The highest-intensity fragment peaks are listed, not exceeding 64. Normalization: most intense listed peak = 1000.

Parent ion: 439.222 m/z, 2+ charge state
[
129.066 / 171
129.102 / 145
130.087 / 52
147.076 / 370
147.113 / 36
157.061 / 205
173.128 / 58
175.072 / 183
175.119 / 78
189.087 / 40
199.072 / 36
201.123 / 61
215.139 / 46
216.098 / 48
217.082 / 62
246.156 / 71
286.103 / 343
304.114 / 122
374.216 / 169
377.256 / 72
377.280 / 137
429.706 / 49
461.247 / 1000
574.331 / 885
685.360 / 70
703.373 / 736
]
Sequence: SSELSQAR (high)
Mods: none
Molecular formula: C34H60N12O15
Calculated monoisotopic mass: 876.4301 Da
Bonds covered: 6 of 7
From protein: Ezrin (EZR, P15311)
Location: 535-542
Species: Homo sapiens
Peptide ends: one end was not made by the enzyme
What each peak is:
y1: 175.119
y2: 246.156
y3: 374.216
y4: 461.247
y5: 574.331
y6: 703.373
b2: 175.072
b3: 304.114
y6-H2O: 685.360
b2-H2O: 157.061
b3-H2O: 286.103
a2: 147.076
LS-CO internal: 173.128
SE-CO internal: 189.087
SE-H2O internal: 199.072
LS internal: 201.123
SQ internal: 216.098
SE internal: 217.082

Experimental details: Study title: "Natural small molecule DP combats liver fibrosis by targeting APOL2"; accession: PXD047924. The sample was obtained from Homo sapiens. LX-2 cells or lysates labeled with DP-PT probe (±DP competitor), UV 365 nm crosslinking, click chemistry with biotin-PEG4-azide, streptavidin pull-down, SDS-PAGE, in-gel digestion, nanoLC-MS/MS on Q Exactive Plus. Conditions of this sample: strain: LX-2; material: hepatic stellate cell lysate (in vitro labeling); comparison: 20 µM DP-PT probe versus 20 µM DP-PT probe plus 100 µM DP. Enzyme: trypsin. These are HCD spectra.